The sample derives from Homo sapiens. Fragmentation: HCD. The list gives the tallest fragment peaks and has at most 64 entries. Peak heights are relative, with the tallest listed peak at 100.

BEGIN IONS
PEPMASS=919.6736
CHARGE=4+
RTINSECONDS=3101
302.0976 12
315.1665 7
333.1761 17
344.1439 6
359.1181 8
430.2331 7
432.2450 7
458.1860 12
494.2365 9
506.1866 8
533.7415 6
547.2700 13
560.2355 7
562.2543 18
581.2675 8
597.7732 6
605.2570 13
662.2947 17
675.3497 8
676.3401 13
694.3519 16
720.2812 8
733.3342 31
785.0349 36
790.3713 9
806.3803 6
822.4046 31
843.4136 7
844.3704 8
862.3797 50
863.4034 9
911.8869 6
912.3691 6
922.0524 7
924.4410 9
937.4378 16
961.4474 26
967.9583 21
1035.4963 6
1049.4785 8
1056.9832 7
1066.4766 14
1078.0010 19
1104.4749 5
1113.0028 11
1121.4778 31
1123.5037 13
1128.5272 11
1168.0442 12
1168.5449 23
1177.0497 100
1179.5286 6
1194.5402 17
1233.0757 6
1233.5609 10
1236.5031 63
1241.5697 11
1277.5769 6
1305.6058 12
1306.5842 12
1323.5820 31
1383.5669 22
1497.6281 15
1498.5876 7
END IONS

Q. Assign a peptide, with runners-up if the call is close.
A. HVQESLQDEGAEPTGYSAELSSEGIRDDRNEEK (confidence 0.99)

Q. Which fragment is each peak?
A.
y21^2+ 1177.0497
b16-H2O^2+ 862.3797
y21^3+ 785.0349
b7 822.4046
b12 1323.5820
y21-NH3^2+ 1168.5449
y17^2+ 967.9583
y19^2+ 1078.0010
b10^2+ 562.2543
b12^2+ 662.2947
b11 1194.5402
b8 937.4378
b6 694.3519
b9 1066.4766
b6-H2O 676.3401
b10 1123.5037
internal DEG 302.0976
y24^2+ 1305.6058
y21-H2O^2+ 1168.0442
y20^2+ 1128.5272
y22^2+ 1241.5697
y16^2+ 924.4410
b4 494.2365
y6 790.3713
b5 581.2675
b9^2+ 533.7415
b11^2+ 597.7732

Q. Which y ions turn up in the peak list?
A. y6, y16, y17, y19, y20, y21, y22 and y24.